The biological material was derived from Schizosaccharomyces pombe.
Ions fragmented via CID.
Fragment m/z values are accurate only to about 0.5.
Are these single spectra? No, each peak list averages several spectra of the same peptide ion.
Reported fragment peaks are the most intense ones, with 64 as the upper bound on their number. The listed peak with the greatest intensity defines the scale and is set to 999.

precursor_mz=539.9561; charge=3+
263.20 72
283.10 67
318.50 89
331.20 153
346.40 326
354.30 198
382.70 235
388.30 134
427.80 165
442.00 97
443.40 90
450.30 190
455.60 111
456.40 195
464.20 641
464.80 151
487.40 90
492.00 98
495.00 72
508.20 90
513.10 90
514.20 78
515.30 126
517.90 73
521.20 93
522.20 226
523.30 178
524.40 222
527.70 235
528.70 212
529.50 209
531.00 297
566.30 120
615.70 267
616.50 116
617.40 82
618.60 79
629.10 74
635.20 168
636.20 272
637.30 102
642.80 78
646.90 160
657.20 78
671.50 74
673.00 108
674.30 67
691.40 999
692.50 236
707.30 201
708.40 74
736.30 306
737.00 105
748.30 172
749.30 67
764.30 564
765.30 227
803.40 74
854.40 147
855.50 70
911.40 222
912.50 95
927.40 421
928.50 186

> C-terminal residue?
Lysine (K)

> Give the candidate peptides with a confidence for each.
{"HVVWNAGYFGVIQK": "99%"}

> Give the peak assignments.
346.40 is y6++ | 354.30 is b6++ | 382.70 is b7++ | 388.30 is y3 | 427.80 is y7++ | 456.40 is y8++ | 464.20 is b8++ | 487.40 is y4 | 492.00 is y9++ | 522.20 is b4 | 566.30 is b10++ | 615.70 is b11++ | 636.20 is b5 | 637.30 is b5 iso1 | 674.30 is y6-NH3 | 691.40 is y6 or y12++ | 707.30 is b6 | 708.40 is b6 iso1 | 736.30 is b13++ | 764.30 is b7 | 765.30 is b7 iso1 | 854.40 is y7 | 855.50 is y7 iso1 | 911.40 is y8 | 912.50 is y8 iso1 | 927.40 is b8 | 928.50 is b8 iso1

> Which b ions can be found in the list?
b4, b5, b6, b7, b8, b10, b11 and b13.

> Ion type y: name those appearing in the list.
y3, y4, y6, y7, y8 and y9.

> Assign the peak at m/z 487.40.
The ion observed at m/z 487.40 is y4. It represents the last 4 residues (VIQK), charge 1+.